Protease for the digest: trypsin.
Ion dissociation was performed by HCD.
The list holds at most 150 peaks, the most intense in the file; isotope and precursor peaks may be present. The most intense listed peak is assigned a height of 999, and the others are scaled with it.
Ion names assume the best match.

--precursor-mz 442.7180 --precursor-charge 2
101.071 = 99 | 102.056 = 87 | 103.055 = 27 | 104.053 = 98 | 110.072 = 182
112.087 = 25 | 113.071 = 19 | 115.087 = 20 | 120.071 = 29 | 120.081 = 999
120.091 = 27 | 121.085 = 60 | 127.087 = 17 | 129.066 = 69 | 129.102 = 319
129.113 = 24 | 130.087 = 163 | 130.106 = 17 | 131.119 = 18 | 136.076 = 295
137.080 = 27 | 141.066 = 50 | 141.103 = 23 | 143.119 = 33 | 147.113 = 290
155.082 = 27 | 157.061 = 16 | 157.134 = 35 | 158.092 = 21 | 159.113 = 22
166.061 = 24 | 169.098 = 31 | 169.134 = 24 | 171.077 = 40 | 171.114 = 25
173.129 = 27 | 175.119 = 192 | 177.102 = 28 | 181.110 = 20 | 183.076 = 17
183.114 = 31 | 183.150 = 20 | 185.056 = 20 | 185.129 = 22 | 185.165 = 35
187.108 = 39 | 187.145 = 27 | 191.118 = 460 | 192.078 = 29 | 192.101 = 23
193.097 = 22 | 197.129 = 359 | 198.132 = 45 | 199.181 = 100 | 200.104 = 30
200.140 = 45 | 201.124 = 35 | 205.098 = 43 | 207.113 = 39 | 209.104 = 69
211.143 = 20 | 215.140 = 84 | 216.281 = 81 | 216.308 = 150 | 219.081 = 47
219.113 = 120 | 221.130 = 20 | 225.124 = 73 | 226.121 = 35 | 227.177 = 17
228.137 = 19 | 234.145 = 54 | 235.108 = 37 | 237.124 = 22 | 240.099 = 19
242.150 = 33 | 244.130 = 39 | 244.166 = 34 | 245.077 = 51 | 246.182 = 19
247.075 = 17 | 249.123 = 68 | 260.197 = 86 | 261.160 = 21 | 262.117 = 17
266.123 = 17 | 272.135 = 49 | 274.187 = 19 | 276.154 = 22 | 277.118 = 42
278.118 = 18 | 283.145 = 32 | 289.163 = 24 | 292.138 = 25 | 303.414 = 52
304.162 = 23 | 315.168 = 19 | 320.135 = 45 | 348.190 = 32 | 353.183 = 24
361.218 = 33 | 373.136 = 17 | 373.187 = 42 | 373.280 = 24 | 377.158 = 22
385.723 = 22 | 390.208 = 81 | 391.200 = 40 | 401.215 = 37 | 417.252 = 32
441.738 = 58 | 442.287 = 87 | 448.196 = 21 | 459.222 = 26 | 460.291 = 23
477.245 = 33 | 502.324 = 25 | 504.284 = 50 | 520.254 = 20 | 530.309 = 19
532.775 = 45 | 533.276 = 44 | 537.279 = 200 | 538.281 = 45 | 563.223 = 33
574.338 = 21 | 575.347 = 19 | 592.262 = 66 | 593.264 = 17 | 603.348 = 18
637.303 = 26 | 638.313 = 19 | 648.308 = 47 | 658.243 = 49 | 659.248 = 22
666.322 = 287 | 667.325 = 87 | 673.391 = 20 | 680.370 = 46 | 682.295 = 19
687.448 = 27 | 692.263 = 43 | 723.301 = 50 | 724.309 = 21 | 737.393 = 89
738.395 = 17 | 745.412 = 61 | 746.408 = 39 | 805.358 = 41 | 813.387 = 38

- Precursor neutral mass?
  The m/z less the proton mass (1.00728), all multiplied by 2, is 883.421 Da.

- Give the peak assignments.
  175.12 -> y1 | 289.16 -> y2 | 390.21 -> y3 | 537.28 -> y4 | 666.32 -> y5 | 813.39 -> y6 | 219.11 -> b2 | 158.09 -> y1-NH3 | 272.14 -> y2-NH3 | 373.19 -> y3-NH3 | 520.25 -> y4-NH3 | 648.31 -> y5-H2O | 191.12 -> a2 | 102.06 -> immonium E | 112.09 -> immonium R-NH3 | 120.08 -> immonium F | 129.11 -> immonium R | 121.09 -> immonium F 13C | 538.28 -> y4 13C | 667.33 -> y5 13C

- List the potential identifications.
  AFEFTNR
Match probability: 99%

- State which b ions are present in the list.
  b2.

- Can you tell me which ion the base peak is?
  m/z 120.081: immonium F, the immonium ion of phenylalanine.